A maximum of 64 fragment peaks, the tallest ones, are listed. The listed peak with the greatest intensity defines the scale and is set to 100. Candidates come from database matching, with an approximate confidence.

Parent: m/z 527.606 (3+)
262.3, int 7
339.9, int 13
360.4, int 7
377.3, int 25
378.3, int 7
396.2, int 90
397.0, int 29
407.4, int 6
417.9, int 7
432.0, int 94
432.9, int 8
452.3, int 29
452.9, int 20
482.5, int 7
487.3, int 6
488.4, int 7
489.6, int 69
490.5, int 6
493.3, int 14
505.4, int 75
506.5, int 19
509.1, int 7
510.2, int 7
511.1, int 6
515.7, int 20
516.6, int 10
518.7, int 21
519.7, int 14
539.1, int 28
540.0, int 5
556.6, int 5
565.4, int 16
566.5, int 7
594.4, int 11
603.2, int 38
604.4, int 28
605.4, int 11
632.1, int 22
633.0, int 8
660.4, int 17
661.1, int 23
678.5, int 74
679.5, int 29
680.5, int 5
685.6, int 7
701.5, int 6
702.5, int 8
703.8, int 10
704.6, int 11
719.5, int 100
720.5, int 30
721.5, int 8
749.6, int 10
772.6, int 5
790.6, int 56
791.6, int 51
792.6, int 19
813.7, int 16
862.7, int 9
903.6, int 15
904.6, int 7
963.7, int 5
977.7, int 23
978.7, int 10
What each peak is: 262.3 = y2, 377.3 = y3, 505.4 = y4, 719.5 = y6, 790.6 = y7, 903.6 = y8, 452.3 = y8^2, 509.1 = y9^2, 565.4 = b6, 678.5 = b7, 339.9 = b7^2, 862.7 = b9, 432.0 = b9^2, 977.7 = b10, 489.6 = b10^2, 539.1 = b11^2, 603.2 = b12^2, 660.4 = b13^2, 703.8 = b14^2, 487.3 = y4-H2O, 488.4 = y4-NH3, 701.5 = y6-H2O, 702.5 = y6-NH3, 396.2 = y7^2 or b8^2, 378.3 = y3 isotope, 506.5 = y4 isotope, 566.5 = b6 isotope, 679.5 = b7 isotope, 720.5 = y6 isotope, 904.6 = y8 isotope, 978.7 = b10 isotope
Assignment: AHGAEVIIADVQDSR
Certainty: 0.99
Mods: none | Chemical formula: C66H109N21O24 | Matched intensity: 68% | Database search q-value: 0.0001 | Protein: Uncharacterized protein (SELMODRAFT_88869, D8R9B0) | Position in protein: 26-40 | Order not fixed by the main ion series: A1-V6

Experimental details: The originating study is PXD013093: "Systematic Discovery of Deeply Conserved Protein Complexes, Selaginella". Source organism: Selaginella moellendorffii. Sample details: run type: fraction series; material: green tissue; extract: native protein extract, size exclusion chromatography; fraction: SEC fraction 26. Proteins were proteolysed with trypsin. Instrument | Orbitrap Fusion Lumos. Low-resolution MS/MS; allow 0.5 m/z on fragment masses.